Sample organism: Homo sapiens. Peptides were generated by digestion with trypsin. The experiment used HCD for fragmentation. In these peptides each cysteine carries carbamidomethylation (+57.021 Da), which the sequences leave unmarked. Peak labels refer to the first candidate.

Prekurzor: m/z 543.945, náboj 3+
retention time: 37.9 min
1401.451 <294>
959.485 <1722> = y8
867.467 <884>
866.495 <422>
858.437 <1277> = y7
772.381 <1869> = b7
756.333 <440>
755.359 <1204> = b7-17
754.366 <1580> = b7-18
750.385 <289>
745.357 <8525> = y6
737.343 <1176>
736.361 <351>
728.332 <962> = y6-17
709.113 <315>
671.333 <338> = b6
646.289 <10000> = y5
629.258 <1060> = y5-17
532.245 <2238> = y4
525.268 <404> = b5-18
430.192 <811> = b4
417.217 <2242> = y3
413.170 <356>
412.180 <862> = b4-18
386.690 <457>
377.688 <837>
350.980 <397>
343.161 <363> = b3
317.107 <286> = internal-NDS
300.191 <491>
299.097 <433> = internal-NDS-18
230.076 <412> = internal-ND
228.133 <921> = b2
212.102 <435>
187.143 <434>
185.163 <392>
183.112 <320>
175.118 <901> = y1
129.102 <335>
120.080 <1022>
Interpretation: LNDSIQTLVNDNQR
Confidence: high
Formula: C66H112N22O26
Backbone bonds with an ion: 10 of 13
Protein match: Multimerin-1 (MMRN1, Q13201)
Location: 782-795
Protein's organism: Homo sapiens
Order not fixed by the main ion series: L1-N2, I5-Q6, N12-Q13